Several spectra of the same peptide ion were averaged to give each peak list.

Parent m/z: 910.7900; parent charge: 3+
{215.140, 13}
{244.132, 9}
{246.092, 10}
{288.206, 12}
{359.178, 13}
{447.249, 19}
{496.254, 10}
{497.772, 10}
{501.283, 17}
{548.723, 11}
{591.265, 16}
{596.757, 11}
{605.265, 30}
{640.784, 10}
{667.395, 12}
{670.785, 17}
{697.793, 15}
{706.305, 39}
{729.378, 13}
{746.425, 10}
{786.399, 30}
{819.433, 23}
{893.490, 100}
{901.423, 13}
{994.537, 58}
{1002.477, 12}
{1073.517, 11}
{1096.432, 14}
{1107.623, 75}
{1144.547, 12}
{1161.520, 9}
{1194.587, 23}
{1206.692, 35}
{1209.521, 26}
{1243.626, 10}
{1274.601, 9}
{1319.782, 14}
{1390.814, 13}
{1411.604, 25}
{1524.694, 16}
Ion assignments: 288.206: y2 | 667.395: y5 | 893.490: y7 | 447.249: y7^2 | 994.537: y8 | 497.772: y8^2 | 1107.623: y9 | 1206.692: y10 | 1319.782: y11 | 1390.814: y12 | 1096.432: b9 | 548.723: b9^2 | 1209.521: b10 | 605.265: b10^2 | 670.785: b11^2 | 1411.604: b12 | 706.305: b12^2 | 1524.694: b13 | 596.757: b10-NH3^2 | 697.793: b12-NH3^2 | 215.140: int LT | 359.178: int NLM
Rank 1: WGLEHDEDNLMALVLTPEHLELR, 0.90
Modifications: none | Formula: C121H188N32O38S | Cleavages seen: 10 of 22 | Order not shown by the fragments: W1-N9, P17-E18, H19-E21, L22-R23

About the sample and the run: Source species: Escherichia coli. Fragmented using HCD.